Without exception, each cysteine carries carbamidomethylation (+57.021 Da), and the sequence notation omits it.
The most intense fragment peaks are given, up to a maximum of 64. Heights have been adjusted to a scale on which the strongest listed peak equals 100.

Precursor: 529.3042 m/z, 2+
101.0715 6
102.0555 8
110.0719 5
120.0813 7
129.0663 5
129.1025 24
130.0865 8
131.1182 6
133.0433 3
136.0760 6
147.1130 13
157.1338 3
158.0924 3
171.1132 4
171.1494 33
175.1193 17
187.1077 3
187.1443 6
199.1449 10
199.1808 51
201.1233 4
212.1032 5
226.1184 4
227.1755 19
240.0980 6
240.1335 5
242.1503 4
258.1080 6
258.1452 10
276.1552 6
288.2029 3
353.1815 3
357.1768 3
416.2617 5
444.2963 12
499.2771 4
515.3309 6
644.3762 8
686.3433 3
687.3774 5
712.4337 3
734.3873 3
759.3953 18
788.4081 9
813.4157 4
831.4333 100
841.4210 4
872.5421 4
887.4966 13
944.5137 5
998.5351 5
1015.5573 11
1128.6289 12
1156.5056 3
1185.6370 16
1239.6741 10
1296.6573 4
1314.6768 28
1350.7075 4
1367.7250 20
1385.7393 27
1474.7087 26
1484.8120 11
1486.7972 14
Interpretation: IISGGADGLVR
Certainty: firm
Formula: C45H80N14O15
Explained intensity: 34%
Bonds covered: 5 of 10
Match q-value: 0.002
Protein match: Cilia- and flagella-associated protein 52 (Tb11.02.5550, Q384Q0)
Order not fixed by the main ion series: S3-G4, G5-D7, G8-V10
Peak labels: 831.4333 y9, 199.1808 a2, 227.1755 b2, 175.1193 y1, 444.2963 y4, 258.1452 int. ISG, 944.5137 y10, 240.1335 int. ISG-H2O, 687.3774 y7, 813.4157 y9-H2O, 357.1768 int. ADGL, 158.0924 y1-NH3

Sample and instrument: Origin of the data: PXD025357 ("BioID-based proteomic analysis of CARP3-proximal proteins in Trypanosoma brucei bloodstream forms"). Organism: Trypanosoma brucei. Conditions of this sample: material: cells; time: bloodstream form. Proteins were digested with trypsin. MS/MS acquired on Q Exactive. Where isotope peaks gave a fragment's charge, it was converted to its singly charged m/z.